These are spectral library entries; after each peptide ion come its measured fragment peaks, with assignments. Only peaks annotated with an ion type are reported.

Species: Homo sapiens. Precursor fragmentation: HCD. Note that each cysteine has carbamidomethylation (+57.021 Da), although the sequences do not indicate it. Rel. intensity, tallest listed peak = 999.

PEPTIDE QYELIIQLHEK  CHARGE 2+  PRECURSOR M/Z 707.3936
110.072;124 = imm(H)
129.103;31 = y1-18
136.077;97 = imm(Y)
147.113;37 = y1
242.151;68 = internal IQ
243.136;78 = internal EL
251.152;37 = internal LH
258.147;106 = y2-18
264.136;311 = a2
267.110;128 = internal HE
274.120;218 = b2-18
275.104;256 = b2-17
276.158;110 = y2
292.130;202 = b2
293.115;38 = internal YE
355.236;42 = internal IIQ
403.163;197 = b3-18
404.147;573 = b3-17
406.201;32 = internal YEL
413.216;414 = y3
421.173;272 = b3
440.767;28 = y7^2
468.322;30 = internal LIIQ
492.296;39 = internal IQLH
508.255;32 = internal QLHE
516.247;174 = b4-18
517.233;293 = b4-17
526.303;249 = y4
534.258;102 = b4
560.816;30 = b9-18^2
625.333;40 = b10-18^2
629.336;151 = b5-18
630.319;130 = b5-17
636.346;73 = y5-18
637.336;138 = y5-17
654.360;284 = y5
698.389;674 = precursor-18^2
742.416;72 = b6-18
767.443;999 = y6
870.481;106 = b7-18
880.528;572 = y7
983.566;101 = b8-18
993.616;371 = y8
1104.648;78 = y9-18
1122.654;398 = y9
1285.725;32 = y10
Certainty: 0.99